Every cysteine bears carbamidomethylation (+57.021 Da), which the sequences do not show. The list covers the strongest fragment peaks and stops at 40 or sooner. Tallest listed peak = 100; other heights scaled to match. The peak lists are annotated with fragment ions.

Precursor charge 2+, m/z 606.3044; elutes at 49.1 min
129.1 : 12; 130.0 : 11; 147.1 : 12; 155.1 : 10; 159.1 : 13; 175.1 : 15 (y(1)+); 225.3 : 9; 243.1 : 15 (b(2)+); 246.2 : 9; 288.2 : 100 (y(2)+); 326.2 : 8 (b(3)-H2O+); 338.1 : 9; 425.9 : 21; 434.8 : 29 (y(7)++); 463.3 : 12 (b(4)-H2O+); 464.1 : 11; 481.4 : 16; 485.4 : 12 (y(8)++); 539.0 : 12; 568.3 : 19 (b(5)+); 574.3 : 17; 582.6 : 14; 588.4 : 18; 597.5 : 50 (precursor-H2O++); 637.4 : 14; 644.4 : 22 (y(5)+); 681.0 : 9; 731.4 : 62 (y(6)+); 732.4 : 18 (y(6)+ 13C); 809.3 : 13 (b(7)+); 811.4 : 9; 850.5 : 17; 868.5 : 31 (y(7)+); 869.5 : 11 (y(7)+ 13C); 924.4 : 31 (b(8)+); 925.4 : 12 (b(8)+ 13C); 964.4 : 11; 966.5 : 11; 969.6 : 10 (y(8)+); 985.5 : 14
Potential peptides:
#1 [Acetyl]-AETHSLQDLR - confident, 99%
Mods: acetylation on the N-terminus | Molecular formula: C50H82N16O19 | Theoretical neutral mass: 1210.5942 Da | Share of listed intensity explained: 63% | Backbone bonds with an ion: 7 of 9 | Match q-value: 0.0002 | Protein match: Golgin subfamily A member 7 (golga7, A8E5H4) | Protein positions: 2-11 | Order not shown by the fragments: A1-E2, L6-Q7

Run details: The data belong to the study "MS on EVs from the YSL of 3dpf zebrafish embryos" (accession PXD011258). Sample source (organism): Danio rerio. Experimental condition: material: extracellular vesicles. Proteolytic enzyme: trypsin. MS instrument: LTQ Orbitrap | fragmentation: HCD. Fragment tolerance: 0.5 m/z.